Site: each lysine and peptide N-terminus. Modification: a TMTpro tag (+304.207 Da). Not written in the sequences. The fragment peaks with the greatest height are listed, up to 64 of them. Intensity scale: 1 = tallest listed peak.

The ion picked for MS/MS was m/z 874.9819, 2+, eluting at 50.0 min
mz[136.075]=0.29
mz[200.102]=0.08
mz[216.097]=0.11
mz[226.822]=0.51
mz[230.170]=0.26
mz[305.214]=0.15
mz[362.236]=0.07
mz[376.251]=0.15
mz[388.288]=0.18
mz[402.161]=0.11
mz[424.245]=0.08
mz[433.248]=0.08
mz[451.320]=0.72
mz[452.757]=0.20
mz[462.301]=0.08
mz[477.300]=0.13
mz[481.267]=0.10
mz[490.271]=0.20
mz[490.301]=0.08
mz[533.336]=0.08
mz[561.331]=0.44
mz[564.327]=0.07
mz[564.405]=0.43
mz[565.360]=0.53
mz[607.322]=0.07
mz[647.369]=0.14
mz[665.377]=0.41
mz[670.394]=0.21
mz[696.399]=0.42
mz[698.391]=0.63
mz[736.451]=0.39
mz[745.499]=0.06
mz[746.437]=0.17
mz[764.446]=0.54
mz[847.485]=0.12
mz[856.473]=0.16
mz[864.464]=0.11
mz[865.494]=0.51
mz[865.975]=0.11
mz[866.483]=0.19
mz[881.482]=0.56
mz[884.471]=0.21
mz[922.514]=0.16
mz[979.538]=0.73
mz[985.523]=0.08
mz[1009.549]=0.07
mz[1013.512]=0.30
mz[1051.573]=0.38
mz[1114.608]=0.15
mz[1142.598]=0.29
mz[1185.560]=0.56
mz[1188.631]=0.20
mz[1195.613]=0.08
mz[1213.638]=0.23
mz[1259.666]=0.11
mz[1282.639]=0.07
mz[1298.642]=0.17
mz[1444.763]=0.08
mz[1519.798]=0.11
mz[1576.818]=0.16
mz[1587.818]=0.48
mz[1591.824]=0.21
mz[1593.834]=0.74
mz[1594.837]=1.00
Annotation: y_1 451.320, y_2 564.405, y_4 736.451, y_5 865.494, y_5^2+ 433.248, y_6 1051.573, y_7 1188.631, y_8 1259.666, b_1 362.236, b_3 561.331, b_4 698.391, b_5 884.471, b_6 1013.512, b_8 1185.560, b_9 1298.642, y_5-H2O 847.485, y_5-H2O^2+ 424.245, a_2 462.301, a_3 533.336, a_4 670.394, a_5 856.473, a_6 985.523, precursor-H2O^2+ 865.975, tag ion 305.214, precursor-H2O^2+ M+1 866.483
Top candidate: GQAHWEGDIK (almost certain)
Mass error: -0.6 ppm
Matched intensity: 39%
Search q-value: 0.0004
Measured neutral mass: 1747.949 Da
Residues whose order the peaks leave open: G7-D8

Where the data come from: enzyme=trypsin. The instrument used was Orbitrap Fusion Lumos.